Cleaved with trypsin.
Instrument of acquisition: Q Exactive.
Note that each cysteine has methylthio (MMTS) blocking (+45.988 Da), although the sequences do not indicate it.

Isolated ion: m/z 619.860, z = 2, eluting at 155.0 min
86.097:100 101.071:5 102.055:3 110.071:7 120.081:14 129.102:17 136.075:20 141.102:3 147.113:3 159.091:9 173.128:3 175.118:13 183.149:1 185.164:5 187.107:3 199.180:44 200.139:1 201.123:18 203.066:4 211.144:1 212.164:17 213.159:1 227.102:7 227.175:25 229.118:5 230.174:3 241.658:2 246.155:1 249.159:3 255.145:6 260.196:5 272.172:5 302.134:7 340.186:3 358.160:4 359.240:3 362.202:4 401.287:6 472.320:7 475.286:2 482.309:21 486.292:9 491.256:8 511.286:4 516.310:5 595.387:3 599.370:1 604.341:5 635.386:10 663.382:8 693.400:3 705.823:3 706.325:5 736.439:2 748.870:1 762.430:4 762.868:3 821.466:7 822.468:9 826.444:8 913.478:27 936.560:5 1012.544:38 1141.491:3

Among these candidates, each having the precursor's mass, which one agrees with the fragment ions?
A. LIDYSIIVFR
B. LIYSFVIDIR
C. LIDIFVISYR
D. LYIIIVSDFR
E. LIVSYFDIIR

LIVSYFDIIR, labeled E.

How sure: 99%
What each peak is:
86.097	imm. L/I
120.081	imm. F
136.075	imm. Y
175.118	y1
185.164	IV-28 internal
187.107	VS internal
199.180	a2
201.123	DI-28 internal
213.159	IV internal
227.175	b2
229.118	DI internal
401.287	y3
516.310	y4
663.382	y5
826.444	y6
913.478	y7
1012.544	y8
Further peaks fit a co-eluting peptide: SDVISFLLSQK (2+, m/z 618.85): y1 147.113, b2 203.066, b3 302.134, y3 362.202, y4 475.286, y7 822.468